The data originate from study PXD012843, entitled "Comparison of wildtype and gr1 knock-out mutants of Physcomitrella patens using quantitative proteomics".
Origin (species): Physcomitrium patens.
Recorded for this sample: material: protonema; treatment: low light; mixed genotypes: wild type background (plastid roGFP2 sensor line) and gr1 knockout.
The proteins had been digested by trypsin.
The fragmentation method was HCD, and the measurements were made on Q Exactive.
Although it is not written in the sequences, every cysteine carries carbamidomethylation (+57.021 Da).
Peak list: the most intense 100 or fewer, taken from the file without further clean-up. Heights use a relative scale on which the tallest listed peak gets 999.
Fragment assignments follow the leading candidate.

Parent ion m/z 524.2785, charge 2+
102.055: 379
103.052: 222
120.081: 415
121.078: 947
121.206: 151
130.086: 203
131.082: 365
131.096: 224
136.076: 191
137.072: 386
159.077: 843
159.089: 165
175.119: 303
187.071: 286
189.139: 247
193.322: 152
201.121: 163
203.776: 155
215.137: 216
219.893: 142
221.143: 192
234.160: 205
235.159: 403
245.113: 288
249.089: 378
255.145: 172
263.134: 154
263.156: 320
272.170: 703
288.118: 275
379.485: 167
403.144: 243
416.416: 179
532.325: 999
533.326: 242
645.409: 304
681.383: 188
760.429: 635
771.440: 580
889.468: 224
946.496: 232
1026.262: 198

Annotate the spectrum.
[(175.12, "y1"), (272.17, "y2"), (532.33, "y4"), (645.41, "y5"), (760.43, "y6"), (889.47, "y7"), (946.50, "y8"), (159.08, "b2"), (288.12, "b3"), (403.14, "b4"), (255.15, "y2-NH3"), (131.08, "a2"), (187.07, "int(GE)"), (102.06, "immonium E"), (120.08, "immonium F"), (533.33, "y4 isotope")]

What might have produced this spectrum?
{"TGEDIFLPR": "confident"}

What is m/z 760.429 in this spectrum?
m/z 760.429, ion y6, the last 6 residues (DIFLPR), charge 1+.